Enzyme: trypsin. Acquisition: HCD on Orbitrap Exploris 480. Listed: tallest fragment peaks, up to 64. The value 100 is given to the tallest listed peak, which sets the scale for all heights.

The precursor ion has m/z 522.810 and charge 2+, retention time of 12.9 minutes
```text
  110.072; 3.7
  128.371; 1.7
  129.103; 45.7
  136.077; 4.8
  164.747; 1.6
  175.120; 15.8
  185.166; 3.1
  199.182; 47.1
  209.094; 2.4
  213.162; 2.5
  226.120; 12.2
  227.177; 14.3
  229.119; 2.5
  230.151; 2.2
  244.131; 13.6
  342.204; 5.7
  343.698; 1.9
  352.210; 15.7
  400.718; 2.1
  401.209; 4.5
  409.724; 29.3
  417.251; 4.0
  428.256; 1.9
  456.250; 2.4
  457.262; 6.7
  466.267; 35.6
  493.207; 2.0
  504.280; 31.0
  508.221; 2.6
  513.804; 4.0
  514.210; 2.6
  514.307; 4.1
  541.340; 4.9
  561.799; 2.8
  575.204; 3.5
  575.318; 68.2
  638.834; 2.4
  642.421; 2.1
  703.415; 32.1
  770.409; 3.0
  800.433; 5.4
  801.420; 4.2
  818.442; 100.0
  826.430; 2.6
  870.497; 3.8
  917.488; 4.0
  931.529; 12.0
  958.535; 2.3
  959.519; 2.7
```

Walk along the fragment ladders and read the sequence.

Precursor record: m/z 522.810 | charge 2+ | neutral mass 1043.605 Da.

y ladder as read from the C-terminus, with water plus a proton (19.018) as the base:
y1 175.120: +156.102 = R
y3 417.251: +242.131 = a gap (could be E + L/I, or K + N, in either order)
y4 504.280: +87.029 = S
y5 575.318: +71.038 = A
y6 703.415: +128.097 = K
y7 818.442: +115.027 = D
y8 931.529: +113.087 = L/I
Intact peptide (MH+) less the final y ion: 113.08 = L/I

Reading from the N-terminal end, the b series starts at a proton (1.007):
b2 227.177: +226.170 = maybe L/I + L/I
b3 342.204: +115.027 = D
b5 541.340: +199.136 = a gap (could be A + K, in either order)
b(n) 870.497: +329.157 = an unassigned stretch
Gap between the last b ion and the whole peptide (MH+, less water): 156.11 = R

Combined: LLDKAS[242.131 Da]R. These steps give only the mass of each gap. L is written for L/I.

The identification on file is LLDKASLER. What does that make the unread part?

- LE: calculated 242.127, observed 242.131
Whole peptide: calculated 1043.598 Da, measured 1043.605.

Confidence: very strong
Assignments:
* 175.120 = y1
* 199.182 = a2
* 227.177 = b2
* 229.119 = LD internal
* 244.131 = y4-NH3++
* 342.204 = b3
* 343.698 = y6-NH3++
* 352.210 = y6++
* 400.718 = y7-H2O++
* 401.209 = y7-NH3++
* 409.724 = y7++
* 417.251 = y3
* 428.256 = LDKA internal
* 457.262 = y8-H2O++
* 466.267 = y8++
* 504.280 = y4
* 513.804 = prec-H2O++
* 514.307 = prec-H2O++ 13C
* 541.340 = b5
* 575.318 = y5
* 703.415 = y6
* 800.433 = y7-H2O
* 801.420 = y7-NH3
* 818.442 = y7
* 870.497 = b8
* 931.529 = y8